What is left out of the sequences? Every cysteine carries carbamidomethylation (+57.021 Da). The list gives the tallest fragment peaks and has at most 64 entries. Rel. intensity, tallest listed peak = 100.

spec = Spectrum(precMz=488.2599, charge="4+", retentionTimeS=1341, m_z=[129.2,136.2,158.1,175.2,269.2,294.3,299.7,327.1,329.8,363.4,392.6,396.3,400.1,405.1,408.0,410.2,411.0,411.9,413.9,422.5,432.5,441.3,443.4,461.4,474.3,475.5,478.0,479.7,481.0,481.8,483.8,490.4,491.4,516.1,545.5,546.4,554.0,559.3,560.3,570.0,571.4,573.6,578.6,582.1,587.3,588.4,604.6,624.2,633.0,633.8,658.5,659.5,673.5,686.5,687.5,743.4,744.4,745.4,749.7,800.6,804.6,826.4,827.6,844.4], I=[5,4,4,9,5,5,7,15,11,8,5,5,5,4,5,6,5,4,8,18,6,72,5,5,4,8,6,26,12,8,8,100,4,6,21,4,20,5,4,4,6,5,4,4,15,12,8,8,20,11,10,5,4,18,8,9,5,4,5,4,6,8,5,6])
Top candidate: TEREAVGTQPPGRPLGER - 99%
Molecular formula: C81H136N28O28 | Precursor error: +1.3 ppm | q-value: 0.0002 | Source protein: Uncharacterized protein (BK022_25330, A0A1S1P0F8) | Species: Methylorubrum extorquens | Residues whose order the peaks leave open: T1-A5, P11-R13, L15-E17
Ions assigned: y1 (175.2); y9^3 (327.1); y12^3 (422.5); y8^2 (441.3); y4 (474.3); y9-H2O^2 (481.0); y10^2 (554.0); y5 (571.4); b5 (587.3); y11^2 (604.6); y12^2 (633.0); b6 (686.5); b6+i (687.5); b7 (743.4); b7+i (744.4); b8-H2O (826.4); b8-H2O+i (827.6); b8 (844.4)

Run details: The material is from Methylorubrum extorquens PA1. Conditions of this sample: strain: PA1; material: bacterial cells; setting: in planta (Arabidopsis thaliana phyllosphere). The digest was prepared with trypsin. Tandem mass spectra were obtained on Orbitrap Fusion by means of HCD fragmentation. Expect fragment mass errors of up to 0.5 m/z.